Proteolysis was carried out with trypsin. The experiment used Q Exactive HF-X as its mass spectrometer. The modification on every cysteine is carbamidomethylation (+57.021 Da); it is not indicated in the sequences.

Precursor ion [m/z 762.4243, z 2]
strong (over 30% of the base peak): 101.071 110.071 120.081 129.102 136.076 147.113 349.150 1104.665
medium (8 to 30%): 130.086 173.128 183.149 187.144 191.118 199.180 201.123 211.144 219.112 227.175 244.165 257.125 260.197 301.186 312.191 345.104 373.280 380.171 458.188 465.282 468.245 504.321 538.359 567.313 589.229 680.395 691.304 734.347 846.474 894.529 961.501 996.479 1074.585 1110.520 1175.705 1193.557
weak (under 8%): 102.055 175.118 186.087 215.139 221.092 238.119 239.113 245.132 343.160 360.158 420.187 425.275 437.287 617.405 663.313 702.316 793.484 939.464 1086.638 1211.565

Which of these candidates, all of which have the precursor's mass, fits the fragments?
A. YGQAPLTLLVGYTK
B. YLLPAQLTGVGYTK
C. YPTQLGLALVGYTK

A.

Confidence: near certain
Fragment annotation:
129.10 → y1-H2O
1104.67 → y10
136.08 → Imm-Y
349.15 → b3
147.11 → y1
101.07 → Imm-Q
130.09 → y1-NH3
468.25 → y4
894.53 → y8
567.31 → y5
312.19 → int. PLT
538.36 → int. PLTLL
1175.71 → y11
680.40 → y6
257.13 → int. GQA
221.09 → b2
420.19 → b4
425.28 → int. PLTL
793.48 → y7